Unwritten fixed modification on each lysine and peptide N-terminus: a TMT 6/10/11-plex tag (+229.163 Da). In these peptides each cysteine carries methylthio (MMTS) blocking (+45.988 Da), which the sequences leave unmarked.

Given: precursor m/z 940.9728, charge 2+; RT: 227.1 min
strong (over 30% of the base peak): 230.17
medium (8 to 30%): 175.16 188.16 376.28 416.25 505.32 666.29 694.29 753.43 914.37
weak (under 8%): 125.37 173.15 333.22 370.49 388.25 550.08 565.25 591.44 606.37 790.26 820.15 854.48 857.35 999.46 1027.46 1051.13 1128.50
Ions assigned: 376.28: y1 +K | 505.32: y2 +E | 606.37: y3 +T | 753.43: y4 +F | 854.48: y5 +T | 416.25: b1 +W | 565.25: b2 +C | 694.29: b3 +E | 857.35: b4 +Y | 914.37: b5 +G | 1027.46: b6 +L | 1128.50: b7 +T | 388.25: a1 | 666.29: a3 | 999.46: a6 | 230.17: whole tag
Ranking:
* WCEYGLTFTEK (firm)
Modifications: only the fixed ones
Chemical formula: C81[13C]8H131N15[15N]2O23S2
Calculated mass: 1879.9254 Da
Matched intensity: 80%
Species: Oryctolagus cuniculus
Neutral mass: 1879.931 Da

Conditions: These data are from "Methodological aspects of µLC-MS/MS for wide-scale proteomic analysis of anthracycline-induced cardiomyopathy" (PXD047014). Sample from Oryctolagus cuniculus. Sample details: strain: New Zealand White; material: left ventricular myocardium; tmt channels: daunorubicin-treated and saline control, 3 animals each. Proteolysis was carried out with trypsin. The instrument was Q Exactive, and the fragmentation method was HCD.